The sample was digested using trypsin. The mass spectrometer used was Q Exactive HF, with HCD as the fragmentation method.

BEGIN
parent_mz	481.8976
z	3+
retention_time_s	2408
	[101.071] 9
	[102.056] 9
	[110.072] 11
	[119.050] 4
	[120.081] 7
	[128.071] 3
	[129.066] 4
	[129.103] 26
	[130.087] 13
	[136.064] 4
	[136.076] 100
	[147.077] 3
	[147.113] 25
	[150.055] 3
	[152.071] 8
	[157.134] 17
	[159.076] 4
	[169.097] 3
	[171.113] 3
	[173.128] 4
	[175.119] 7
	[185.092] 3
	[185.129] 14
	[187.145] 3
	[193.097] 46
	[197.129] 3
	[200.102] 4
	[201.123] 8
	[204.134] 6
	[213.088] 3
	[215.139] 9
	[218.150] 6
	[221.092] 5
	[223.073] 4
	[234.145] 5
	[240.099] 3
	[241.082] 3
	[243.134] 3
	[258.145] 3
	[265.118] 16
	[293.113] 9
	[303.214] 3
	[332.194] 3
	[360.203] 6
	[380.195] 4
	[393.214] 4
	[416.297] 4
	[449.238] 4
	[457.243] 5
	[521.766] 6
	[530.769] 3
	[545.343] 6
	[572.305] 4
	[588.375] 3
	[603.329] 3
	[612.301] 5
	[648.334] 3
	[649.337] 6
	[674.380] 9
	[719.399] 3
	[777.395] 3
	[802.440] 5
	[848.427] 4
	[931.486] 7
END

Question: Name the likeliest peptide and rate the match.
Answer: GYYEEQEEIRK, 99%

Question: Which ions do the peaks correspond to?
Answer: imm(Q) at 101.071; imm(E) at 102.056; y1-H2O at 129.103; y1-NH3 at 130.087; imm(Y) at 136.076; y1 at 147.113; a2 at 193.097; internal EI-CO at 215.139; b2 at 221.092; internal EI at 243.134; internal YE-CO at 265.118; internal YE at 293.113; y2 at 303.214; y6-NH3++ at 393.214; y3 at 416.297; y7-H2O++ at 457.243; y8-H2O++ at 521.766; y8++ at 530.769; y4 at 545.343; y9++ at 612.301; y5 at 674.380; y6 at 802.440; y7 at 931.486

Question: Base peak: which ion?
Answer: The ion at m/z 136.076 is imm(Y), corresponding to the immonium ion of tyrosine.

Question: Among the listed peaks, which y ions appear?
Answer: y1, y2, y3, y4, y5, y6, y7, y8 and y9.

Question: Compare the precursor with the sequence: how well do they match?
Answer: From the calculated m/z, 481.8965, an error of +2.2 ppm follows.